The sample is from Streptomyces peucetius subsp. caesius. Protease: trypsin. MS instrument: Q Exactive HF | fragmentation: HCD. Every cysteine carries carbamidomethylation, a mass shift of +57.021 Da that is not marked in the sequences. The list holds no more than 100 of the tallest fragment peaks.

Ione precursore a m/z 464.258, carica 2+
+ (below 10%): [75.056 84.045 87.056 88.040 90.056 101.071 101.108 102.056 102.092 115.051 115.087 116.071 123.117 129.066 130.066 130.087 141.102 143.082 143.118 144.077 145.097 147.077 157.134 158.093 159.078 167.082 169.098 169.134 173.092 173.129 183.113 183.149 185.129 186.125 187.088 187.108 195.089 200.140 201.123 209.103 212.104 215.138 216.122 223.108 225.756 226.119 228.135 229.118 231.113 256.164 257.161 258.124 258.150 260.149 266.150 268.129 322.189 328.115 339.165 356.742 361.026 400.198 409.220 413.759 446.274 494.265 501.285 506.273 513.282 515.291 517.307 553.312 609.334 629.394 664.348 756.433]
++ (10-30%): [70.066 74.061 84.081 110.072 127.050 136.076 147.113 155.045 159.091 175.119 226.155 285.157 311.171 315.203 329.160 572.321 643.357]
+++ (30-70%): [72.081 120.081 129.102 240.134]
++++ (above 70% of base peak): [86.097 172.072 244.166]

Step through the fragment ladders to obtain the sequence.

Precursor (2+) at m/z 464.258: neutral mass 926.501 Da.

Stepping through the y ions from the C-terminus, beginning from water plus a proton (19.018):
y1 147.113: +128.095 = K
y2 244.166: +97.053 = P
y3 315.203: +71.037 = A
y4 501.285: +186.082 = W
y5 572.321: +71.036 = A
y6 643.357: +71.036 = A
Last y ion to whole peptide (MH+): 284.15 = a gap that fits Q + R (order open)

Series: b; read from: N-terminus; start: a proton (1.007):
b2 172.072: +171.065 = a gap that fits G + N (order open)
b3 285.157: +113.085 = L/I

Sequence with mass gaps: [gap 171.065]LAAWAPK. Mass does not tell L from I, so L stands for either.

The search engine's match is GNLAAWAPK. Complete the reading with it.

The gap of 171.065 is GN, calculated 171.064.
The peptide's calculated mass is 926.497 Da.

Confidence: 99%
Peak assignments:
147.113  y1+
244.166  y2+
315.203  y3+
501.285  y4+
572.321  y5+
643.357  y6+
172.072  b2+
285.157  b3+
129.102  y1-H2O+
130.087  y1-NH3+
226.155  y2-H2O+
155.045  b2-NH3+
268.129  b3-NH3+
339.165  b4-NH3+
409.220  b5-H2O+
144.077  a2+
257.161  a3+
115.087  int AA-CO
141.102  int AP-CO
143.082  int AA
157.134  int LA-CO
169.098  int AP
185.129  int LA
200.140  int NL-CO
228.135  int NL
256.164  int LAA
258.124  int AW
329.160  int AAW
400.198  int AAWA
70.066  imm P
84.081  imm K-NH3
86.097  imm L/I
87.056  imm N
101.108  imm K
159.091  imm W